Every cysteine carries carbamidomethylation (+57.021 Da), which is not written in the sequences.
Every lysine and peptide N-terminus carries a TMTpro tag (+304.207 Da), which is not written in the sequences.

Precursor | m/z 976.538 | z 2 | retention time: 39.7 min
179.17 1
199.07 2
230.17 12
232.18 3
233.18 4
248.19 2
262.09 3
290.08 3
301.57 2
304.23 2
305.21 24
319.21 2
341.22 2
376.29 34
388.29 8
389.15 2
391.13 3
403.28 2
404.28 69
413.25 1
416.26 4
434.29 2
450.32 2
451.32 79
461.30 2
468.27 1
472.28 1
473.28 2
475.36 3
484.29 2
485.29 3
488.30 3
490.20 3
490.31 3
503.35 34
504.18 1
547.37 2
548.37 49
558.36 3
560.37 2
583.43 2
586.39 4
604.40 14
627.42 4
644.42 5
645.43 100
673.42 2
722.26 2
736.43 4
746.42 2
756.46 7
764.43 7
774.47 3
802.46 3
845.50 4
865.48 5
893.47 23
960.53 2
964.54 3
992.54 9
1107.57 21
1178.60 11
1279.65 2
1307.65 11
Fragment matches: 451.32 y1; 548.37 y2; 645.43 y3; 774.47 y4; 845.50 y5; 960.53 y6; 404.28 b1; 503.35 b2; 604.40 b3; 764.43 b4; 893.47 b5; 992.54 b6; 1107.57 b7; 1178.60 b8; 1307.65 b9; 434.29 y1-17; 627.42 y3-18; 756.46 y4-18; 586.39 b3-18; 746.42 b4-18; 376.29 a1; 475.36 a2; 736.43 a4; 865.48 a5; 964.54 a6; 1279.65 a9; 262.09 TC internal; 290.08 CE internal; 389.15 CEV internal; 391.13 TCE internal; 490.20 VTCE internal; 504.18 CEVD internal; 305.21 tag ion
Top candidate: VVTCEVDAEPPK
Confidence: high
Runners-up: n/a
Modified residues: only the fixed ones
Formula: C73[13C]14H144N16[15N]4O27S
Theoretical neutral mass: 1951.0582 Da
Matched intensity: 86%
Cleavages seen: 11 of 11
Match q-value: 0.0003
Order taken from the database: none

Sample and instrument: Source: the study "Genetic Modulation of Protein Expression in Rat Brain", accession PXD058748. The origin of the sample is Rattus norvegicus. Recorded for this sample: material: whole brain. enzyme=trypsin. Spectra were acquired by HCD fragmentation; the instrument was Orbitrap Fusion.